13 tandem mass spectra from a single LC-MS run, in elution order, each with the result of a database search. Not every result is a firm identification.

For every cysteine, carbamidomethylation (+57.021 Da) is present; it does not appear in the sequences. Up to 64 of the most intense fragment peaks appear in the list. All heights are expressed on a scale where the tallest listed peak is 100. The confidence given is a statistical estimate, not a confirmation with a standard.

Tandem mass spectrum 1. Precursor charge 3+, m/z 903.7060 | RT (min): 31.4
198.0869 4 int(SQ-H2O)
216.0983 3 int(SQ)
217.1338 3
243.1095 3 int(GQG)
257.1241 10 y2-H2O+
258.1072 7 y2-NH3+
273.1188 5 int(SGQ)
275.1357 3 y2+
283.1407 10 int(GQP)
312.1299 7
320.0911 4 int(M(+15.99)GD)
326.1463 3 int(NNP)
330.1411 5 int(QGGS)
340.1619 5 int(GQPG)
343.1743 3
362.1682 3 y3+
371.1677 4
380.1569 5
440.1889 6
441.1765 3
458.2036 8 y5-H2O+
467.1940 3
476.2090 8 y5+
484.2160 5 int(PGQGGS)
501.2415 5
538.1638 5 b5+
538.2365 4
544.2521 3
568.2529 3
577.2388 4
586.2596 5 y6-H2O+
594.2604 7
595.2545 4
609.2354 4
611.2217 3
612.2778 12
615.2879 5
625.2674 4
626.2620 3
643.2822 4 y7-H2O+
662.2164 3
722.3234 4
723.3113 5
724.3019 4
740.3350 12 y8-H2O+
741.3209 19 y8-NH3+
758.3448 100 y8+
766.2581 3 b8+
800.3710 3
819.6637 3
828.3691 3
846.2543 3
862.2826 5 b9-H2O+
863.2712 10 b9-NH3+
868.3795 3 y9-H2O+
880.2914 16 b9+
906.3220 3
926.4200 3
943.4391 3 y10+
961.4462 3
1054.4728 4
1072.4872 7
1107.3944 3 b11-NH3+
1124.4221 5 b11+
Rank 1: SMM(+15.99)GDGGNNPFGGAGGAGGASGQPGQGGSQQ
Assignment confidence: 45%
Other contenders: SM(+15.99)MGDGGNNPFGGAGGAGGASGQPGQGGSQQ (40%)
Too few site-determining ions to place the modification firmly.

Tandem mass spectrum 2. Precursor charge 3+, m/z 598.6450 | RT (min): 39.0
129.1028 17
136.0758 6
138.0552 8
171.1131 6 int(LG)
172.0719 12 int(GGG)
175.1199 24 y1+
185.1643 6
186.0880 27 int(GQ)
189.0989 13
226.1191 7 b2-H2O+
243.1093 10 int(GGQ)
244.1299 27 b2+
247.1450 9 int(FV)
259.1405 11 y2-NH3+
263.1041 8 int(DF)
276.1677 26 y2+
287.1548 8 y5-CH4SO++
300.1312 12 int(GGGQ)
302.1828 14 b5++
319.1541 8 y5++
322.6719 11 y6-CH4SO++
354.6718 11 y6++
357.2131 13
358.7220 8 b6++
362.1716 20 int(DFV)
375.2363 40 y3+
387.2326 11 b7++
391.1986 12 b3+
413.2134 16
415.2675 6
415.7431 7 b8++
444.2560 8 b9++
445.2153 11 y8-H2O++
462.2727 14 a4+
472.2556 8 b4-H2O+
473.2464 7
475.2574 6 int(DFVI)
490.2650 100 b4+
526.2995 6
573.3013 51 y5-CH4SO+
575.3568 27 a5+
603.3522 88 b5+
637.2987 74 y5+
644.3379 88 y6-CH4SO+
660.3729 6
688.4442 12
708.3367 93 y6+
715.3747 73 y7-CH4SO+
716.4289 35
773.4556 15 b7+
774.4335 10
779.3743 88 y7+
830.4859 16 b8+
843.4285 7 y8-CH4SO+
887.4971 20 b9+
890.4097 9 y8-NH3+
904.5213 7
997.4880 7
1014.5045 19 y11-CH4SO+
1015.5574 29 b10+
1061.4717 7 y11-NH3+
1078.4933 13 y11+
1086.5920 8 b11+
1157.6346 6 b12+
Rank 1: KDFVILGGGQAAM(+15.99)DVTR
Assignment confidence: 99%
Matched intensity: 87%

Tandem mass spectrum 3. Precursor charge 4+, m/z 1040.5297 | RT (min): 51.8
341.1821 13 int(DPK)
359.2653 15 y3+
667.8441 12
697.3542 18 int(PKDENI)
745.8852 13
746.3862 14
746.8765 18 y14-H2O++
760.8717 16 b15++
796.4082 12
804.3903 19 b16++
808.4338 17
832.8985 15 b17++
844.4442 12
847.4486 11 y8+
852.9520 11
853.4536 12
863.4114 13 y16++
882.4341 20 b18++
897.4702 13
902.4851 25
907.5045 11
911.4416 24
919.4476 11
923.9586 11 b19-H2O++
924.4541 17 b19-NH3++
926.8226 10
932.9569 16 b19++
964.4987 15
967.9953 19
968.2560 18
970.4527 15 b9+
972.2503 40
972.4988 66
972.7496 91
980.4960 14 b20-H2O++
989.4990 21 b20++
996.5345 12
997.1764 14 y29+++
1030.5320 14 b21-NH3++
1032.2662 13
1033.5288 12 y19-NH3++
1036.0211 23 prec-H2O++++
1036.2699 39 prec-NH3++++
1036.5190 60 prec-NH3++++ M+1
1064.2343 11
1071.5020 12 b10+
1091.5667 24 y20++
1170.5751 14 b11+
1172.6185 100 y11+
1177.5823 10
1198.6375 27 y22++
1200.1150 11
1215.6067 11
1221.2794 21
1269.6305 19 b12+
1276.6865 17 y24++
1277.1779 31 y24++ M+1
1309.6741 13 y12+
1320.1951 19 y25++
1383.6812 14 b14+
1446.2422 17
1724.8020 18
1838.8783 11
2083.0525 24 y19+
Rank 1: GTDPKDENITVVGGHSGVTIVPLFSQSNHPDLSSNAELVK
Assignment confidence: 90%
Matched intensity: 56%

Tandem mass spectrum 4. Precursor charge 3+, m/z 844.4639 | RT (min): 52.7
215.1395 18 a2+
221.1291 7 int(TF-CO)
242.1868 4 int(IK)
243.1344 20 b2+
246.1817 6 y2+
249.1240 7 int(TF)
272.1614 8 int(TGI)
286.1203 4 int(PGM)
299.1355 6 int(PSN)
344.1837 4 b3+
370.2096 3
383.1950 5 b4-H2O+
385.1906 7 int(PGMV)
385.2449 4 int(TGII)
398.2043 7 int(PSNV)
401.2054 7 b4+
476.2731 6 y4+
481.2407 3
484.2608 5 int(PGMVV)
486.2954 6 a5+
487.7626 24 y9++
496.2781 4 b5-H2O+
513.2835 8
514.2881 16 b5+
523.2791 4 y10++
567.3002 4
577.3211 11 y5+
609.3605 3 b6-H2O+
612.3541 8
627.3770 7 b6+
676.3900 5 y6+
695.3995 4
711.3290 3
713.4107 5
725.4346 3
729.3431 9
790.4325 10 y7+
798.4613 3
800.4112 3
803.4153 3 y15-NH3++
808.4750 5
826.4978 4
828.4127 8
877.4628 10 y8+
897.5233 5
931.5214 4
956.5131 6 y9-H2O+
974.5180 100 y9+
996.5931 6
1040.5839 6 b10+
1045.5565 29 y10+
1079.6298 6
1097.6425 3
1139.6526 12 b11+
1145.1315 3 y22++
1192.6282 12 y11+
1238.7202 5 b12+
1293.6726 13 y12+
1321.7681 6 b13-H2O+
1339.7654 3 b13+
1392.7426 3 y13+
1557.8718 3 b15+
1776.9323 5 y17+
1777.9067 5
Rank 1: IETGIIKPGMVVTFAPSNVTTEVK
Assignment confidence: 99%
Matched intensity: 81%

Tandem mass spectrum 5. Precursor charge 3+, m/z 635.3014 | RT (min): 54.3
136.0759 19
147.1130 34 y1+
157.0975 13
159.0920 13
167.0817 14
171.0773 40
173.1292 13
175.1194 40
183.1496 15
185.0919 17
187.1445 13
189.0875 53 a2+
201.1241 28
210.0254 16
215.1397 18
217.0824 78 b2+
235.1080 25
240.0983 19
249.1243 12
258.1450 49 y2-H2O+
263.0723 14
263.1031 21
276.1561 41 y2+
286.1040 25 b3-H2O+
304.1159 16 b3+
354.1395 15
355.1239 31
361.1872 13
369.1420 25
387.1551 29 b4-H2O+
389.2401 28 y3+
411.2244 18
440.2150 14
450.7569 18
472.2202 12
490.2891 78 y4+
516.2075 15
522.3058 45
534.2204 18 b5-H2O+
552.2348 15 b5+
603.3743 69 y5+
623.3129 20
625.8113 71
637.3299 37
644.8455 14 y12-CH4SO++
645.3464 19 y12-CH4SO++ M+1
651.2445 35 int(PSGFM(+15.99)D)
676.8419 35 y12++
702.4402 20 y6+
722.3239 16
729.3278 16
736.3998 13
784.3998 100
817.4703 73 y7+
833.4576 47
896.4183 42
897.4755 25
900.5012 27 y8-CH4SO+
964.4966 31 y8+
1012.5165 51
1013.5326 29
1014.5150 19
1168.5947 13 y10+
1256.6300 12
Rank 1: TDSTFPSGFM(+15.99)DVITIEK
Assignment confidence: 90%
Matched intensity: 43%

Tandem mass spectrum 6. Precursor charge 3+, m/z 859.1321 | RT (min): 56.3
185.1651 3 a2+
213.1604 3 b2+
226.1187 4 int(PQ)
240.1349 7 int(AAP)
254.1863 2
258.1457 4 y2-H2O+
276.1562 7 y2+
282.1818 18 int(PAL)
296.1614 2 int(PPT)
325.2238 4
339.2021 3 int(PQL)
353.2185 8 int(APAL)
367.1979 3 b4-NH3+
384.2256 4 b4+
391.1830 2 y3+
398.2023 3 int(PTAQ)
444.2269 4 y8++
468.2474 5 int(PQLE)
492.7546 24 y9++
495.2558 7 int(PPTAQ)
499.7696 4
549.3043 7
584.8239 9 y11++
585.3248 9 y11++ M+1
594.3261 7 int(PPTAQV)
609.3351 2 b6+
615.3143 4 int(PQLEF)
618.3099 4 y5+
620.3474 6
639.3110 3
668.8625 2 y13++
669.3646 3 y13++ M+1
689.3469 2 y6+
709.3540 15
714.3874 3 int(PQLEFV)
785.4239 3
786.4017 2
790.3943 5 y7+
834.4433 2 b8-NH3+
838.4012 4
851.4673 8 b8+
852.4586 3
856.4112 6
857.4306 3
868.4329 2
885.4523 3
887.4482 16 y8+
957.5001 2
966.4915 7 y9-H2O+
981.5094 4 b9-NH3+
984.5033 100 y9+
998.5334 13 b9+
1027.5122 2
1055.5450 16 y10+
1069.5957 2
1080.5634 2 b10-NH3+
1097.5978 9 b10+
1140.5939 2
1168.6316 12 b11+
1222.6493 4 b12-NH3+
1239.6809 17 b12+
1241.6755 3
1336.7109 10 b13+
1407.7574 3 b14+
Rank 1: LVGNPQLEFVAAPALAPPTAQVDEK
Assignment confidence: 99%
Matched intensity: 83%

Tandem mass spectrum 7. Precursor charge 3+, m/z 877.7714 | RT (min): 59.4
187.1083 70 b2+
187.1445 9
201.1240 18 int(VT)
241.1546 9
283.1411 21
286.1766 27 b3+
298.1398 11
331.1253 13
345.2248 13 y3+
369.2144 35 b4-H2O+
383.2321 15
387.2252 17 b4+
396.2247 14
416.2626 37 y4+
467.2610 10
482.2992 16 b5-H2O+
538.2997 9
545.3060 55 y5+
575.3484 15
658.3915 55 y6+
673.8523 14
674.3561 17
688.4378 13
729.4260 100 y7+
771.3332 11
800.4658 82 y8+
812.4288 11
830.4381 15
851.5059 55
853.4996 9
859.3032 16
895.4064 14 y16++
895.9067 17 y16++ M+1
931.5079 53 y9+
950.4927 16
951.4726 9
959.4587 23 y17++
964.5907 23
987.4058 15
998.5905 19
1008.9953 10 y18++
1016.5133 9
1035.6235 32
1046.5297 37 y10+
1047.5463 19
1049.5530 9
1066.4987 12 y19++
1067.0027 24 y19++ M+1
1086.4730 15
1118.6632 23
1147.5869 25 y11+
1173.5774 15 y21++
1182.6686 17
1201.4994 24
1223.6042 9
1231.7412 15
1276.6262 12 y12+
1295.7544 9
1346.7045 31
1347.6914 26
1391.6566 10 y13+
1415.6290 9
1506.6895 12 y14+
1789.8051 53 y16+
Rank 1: SVVTLDVKPWDDETDMAALEAAVR
Assignment confidence: 99%
Matched intensity: 58%

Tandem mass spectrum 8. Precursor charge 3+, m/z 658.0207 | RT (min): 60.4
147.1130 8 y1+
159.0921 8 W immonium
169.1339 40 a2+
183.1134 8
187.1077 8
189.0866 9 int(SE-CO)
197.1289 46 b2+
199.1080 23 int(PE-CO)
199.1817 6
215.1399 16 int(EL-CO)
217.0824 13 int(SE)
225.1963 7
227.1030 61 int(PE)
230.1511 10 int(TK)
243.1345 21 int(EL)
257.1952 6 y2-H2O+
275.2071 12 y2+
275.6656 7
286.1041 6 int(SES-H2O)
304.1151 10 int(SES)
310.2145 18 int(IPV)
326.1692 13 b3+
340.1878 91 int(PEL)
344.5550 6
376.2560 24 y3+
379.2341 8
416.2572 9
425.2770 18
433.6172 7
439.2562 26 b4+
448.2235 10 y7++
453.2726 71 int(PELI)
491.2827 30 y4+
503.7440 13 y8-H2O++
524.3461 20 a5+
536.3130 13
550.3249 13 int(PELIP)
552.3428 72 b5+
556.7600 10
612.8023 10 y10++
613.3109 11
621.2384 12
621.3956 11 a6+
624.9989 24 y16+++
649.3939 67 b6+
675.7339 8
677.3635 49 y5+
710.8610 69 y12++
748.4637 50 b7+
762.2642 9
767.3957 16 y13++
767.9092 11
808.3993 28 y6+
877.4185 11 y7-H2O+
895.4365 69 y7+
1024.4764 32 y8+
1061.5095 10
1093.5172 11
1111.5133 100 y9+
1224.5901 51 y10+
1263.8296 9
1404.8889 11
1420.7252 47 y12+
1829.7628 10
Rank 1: VPELIPVISESMWDTKK
Assignment confidence: 98%
Matched intensity: 86%

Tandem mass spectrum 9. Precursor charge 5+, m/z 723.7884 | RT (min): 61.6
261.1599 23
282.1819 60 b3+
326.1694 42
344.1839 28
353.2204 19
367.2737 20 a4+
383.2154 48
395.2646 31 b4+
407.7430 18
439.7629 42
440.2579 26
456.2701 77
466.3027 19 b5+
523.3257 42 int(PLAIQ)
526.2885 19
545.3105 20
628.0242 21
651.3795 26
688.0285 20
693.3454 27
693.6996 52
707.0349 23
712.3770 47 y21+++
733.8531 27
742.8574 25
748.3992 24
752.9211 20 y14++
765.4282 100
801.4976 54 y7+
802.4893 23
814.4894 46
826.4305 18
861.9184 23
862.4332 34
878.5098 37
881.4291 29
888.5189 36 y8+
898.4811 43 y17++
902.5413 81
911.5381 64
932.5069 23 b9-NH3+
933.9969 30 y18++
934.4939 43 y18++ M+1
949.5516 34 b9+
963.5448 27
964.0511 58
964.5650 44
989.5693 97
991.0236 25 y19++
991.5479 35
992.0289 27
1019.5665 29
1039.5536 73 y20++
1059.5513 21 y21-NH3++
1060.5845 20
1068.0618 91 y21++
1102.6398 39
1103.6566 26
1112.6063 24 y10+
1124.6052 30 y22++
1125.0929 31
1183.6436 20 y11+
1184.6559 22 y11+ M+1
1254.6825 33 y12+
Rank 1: AIPLAIQQNLASM(+15.99)LGPNAGSFHIAASHSPFLSLPK
Assignment confidence: 90%
Matched intensity: 36%

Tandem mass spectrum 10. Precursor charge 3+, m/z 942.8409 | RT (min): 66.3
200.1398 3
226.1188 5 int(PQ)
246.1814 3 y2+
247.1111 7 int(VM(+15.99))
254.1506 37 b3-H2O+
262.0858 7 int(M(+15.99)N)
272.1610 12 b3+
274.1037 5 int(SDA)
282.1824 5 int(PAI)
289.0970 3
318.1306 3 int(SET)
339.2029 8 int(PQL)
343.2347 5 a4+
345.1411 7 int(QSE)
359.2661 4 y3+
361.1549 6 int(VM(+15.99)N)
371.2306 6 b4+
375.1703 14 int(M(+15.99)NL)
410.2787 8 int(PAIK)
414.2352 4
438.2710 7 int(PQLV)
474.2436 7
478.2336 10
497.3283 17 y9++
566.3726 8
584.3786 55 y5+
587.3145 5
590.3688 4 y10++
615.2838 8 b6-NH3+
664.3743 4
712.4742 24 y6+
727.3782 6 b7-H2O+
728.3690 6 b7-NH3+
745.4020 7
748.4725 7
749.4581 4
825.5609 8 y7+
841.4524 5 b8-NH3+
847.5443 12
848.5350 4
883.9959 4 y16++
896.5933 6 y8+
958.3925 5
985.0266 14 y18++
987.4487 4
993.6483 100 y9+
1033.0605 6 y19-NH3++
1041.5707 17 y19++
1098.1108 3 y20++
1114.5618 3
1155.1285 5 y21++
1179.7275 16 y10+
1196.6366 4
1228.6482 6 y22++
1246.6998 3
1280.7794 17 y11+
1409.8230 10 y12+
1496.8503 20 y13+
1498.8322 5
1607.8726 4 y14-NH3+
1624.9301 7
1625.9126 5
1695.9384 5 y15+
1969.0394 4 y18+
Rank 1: GTIVM(+15.99)NLLSDAAQSETWPAIKPQLVK
Assignment confidence: 99%
Matched intensity: 82%

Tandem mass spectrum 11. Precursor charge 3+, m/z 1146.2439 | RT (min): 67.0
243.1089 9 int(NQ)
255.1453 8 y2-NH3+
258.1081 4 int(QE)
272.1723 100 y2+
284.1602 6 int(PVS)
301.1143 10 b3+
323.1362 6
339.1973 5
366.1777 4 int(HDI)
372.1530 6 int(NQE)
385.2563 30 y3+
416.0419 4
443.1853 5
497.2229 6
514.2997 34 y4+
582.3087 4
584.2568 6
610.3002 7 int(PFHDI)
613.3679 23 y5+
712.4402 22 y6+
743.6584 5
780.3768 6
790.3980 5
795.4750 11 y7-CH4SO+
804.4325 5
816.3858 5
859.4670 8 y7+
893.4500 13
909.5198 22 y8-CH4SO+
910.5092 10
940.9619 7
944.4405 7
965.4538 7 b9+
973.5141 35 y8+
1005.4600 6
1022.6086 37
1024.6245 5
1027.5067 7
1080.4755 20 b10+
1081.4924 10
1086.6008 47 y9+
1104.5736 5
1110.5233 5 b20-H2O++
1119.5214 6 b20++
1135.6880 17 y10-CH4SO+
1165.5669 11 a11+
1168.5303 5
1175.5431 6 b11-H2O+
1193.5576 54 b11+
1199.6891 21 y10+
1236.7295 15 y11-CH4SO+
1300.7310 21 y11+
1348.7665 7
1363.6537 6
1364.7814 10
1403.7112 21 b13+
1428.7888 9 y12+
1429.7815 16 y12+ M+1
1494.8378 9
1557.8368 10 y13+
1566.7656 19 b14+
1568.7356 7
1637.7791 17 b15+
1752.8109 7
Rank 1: DGQPVSPFHDIPLYANQEQTILNM(+15.99)VVEIPR
Assignment confidence: 99%
Matched intensity: 75%

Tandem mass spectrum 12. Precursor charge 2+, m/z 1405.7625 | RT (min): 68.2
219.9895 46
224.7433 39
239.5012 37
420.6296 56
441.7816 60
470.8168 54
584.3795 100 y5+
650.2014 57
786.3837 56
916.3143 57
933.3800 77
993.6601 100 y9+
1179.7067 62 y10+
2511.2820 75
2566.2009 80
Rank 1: GTIVMNLLSDAAQSETWPAIKPQLVK
Assignment confidence: 60%
Other contenders: none of these (40%)

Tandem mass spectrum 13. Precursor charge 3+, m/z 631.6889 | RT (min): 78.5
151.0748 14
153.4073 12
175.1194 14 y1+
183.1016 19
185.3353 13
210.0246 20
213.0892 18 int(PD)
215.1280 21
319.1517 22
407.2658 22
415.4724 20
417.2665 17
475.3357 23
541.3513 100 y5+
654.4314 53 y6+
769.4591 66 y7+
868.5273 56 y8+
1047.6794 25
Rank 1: SGPDMPLLTLVDLPGLVR
Assignment confidence: 90%
Matched intensity: 57%

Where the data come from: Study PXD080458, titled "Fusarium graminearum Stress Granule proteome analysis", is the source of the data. Taxon: Fusarium graminearum. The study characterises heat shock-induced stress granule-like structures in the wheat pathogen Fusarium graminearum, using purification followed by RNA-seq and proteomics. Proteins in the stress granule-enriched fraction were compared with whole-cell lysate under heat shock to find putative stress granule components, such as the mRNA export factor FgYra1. The sample: extract: stress granule-enriched fraction. The proteins underwent trypsin digestion. Run on Q Exactive.